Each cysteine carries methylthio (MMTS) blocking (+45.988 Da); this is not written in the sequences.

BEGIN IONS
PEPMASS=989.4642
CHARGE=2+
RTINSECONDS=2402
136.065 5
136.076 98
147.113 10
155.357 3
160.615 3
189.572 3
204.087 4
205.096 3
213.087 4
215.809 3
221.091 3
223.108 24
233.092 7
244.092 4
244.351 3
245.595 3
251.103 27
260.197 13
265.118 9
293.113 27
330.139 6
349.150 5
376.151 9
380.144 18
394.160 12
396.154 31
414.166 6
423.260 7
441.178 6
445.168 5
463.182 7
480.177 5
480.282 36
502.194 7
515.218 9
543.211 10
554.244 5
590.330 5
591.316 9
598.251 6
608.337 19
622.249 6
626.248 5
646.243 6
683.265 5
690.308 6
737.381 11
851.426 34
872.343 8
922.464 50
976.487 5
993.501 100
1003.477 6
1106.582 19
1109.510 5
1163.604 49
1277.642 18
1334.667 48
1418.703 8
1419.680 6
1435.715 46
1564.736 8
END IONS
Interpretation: YSYETGNGIAANEQGYLK
Confidence: very high
Modifications: none
Monoisotopic mass: 1976.9116 Da
Error: +1.1 ppm
Explained intensity: 85%
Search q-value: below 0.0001
From protein: Endocuticle structural glycoprotein SgAbd-2-like (LOC103508942, A0A1S3D0P3)
Protein positions: 49-66
Fragment ions:
  136.076 Imm-Y
  147.113 y1
  221.091 internal GY
  223.108 a2
  233.092 b2-H2O
  244.092 internal NE
  251.103 b2
  260.197 y2
  265.118 internal YE-CO
  293.113 internal YE
  330.139 internal TGNG
  349.150 internal QGY
  376.151 internal YET-H2O
  380.144 internal SYE
  394.160 internal YET
  396.154 b3-H2O
  414.166 b3
  423.260 y3
  480.282 y4
  543.211 b4
  591.316 y5-NH3
  608.337 y5
  626.248 b5-H2O
  683.265 b6-H2O
  737.381 y6
  851.426 y7
  872.343 b8
  922.464 y8
  993.501 y9
  1106.582 y10
  1163.604 y11
  1277.642 y12
  1334.667 y13
  1418.703 y14-NH3
  1435.715 y14

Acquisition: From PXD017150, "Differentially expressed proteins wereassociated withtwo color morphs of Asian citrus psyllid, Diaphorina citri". This sample is of Diaphorina citri origin. The enzyme used for digestion was trypsin. Instrument of acquisition: Q Exactive.